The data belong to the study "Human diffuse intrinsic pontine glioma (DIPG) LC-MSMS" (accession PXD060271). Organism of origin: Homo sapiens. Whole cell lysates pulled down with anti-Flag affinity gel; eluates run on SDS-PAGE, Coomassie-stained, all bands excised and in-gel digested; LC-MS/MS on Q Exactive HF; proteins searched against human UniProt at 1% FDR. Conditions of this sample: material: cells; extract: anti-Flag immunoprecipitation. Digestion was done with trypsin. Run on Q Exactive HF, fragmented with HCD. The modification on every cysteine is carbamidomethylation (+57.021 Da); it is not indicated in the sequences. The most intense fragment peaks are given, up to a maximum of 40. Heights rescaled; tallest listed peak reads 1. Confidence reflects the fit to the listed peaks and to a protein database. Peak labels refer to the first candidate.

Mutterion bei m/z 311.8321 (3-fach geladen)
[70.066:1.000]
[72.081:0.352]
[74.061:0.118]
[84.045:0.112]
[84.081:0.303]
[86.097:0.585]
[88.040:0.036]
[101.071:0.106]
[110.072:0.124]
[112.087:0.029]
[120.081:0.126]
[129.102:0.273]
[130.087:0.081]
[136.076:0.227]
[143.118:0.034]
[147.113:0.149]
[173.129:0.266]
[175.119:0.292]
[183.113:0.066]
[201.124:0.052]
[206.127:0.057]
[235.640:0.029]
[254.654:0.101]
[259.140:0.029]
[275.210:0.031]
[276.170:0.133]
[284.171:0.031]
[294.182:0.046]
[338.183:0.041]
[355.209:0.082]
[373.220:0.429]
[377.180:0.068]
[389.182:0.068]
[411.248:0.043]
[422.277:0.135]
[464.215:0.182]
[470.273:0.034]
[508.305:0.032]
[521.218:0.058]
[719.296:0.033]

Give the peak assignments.
* 175.12 = y1 +R
* 276.17 = y2 +T
* 373.22 = y3 +P
* 470.27 = y4 +P
* 235.64 = y4++
* 464.22 = b4
* 259.14 = y2-NH3
* 355.21 = y3-H2O
* 389.18 = b3-H2O
* 88.04 = a1
* 70.07 = imm(P)
* 74.06 = imm(T)
* 84.08 = imm(K-NH3)
* 112.09 = imm(R-NH3)
* 136.08 = imm(Y)

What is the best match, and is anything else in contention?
{"DKYGPPTR": "98%"}

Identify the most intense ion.
Ion: imm(P). m/z: 70.066. Corresponds to the immonium ion of proline.

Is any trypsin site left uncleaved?
Yes; the enzyme missed 1, after K2.

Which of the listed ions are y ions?
y1, y2, y3 and y4.

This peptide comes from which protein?
Serine/arginine-rich splicing factor 4 (SRSF4, Q08170), residues 94 to 101.